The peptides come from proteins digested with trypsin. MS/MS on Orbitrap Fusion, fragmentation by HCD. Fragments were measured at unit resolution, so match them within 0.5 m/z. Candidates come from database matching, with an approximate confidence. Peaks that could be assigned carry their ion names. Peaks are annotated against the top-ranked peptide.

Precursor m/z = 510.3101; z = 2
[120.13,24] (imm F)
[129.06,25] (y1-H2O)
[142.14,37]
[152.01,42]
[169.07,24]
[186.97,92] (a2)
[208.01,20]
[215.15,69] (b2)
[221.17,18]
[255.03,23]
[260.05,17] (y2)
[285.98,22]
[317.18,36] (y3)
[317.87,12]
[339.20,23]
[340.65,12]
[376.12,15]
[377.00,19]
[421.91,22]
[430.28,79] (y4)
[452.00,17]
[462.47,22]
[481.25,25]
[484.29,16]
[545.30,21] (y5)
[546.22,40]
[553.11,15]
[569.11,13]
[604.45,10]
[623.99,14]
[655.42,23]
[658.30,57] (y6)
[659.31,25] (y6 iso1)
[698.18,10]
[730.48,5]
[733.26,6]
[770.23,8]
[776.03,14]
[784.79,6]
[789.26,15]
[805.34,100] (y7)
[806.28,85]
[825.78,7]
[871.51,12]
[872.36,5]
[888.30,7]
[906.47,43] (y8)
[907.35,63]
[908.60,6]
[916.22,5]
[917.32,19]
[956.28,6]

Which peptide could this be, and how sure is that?
LTFLDLGLK - 0.99